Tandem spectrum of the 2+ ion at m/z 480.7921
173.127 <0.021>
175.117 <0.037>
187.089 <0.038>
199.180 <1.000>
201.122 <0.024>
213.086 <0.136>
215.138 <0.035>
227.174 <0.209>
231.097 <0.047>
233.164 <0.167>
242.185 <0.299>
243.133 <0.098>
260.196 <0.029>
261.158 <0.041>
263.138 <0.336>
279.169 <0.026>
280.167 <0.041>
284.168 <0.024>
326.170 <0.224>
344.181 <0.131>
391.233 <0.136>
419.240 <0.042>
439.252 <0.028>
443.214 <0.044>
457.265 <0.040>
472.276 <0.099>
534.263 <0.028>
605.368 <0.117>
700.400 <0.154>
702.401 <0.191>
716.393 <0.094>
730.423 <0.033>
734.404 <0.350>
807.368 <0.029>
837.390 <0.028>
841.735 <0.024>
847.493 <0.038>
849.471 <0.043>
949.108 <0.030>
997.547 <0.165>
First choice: LIETLKPF (confidence 99%)
Modifications: none
Formula: C47H77N9O12
Mass error: +0.5 ppm
Bonds covered: 6 of 7
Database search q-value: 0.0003
From protein: Poly(A) polymerase alpha (PAPOLA, P51003)
Protein positions: 42-49
Species: Homo sapiens
Fragment annotation: {"263.138": "y2 +PF", "391.233": "y3 +K", "605.368": "y5 +TL", "734.404": "y6 +E", "847.493": "y7 +I", "227.174": "b2 +LI", "457.265": "b4 +ET", "716.393": "y6-H2O", "439.252": "b4-H2O", "199.180": "a2", "472.276": "p-NH3^2", "213.086": "ET-H2O internal", "215.138": "TL internal", "231.097": "ET internal", "242.185": "LK internal", "243.133": "IE internal", "326.170": "IET-H2O internal", "344.181": "IET internal"}

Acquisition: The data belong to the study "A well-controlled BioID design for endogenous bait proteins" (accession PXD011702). Species of origin: Homo sapiens. Experimental condition: strain: HCT116; material: cells; treatment: doxorubicin and biotin; dose: doxorubicin 1 µM; biotin 50 µM; time: 24 h; medium: McCoy's 5A with dialyzed FBS; extract: streptavidin enrichment of biotinylated proteins. Proteins were cut into peptides with trypsin. Instrument for these spectra: Q Exactive. Fragment peaks have been charge-reduced to 1+ wherever their charge could be determined.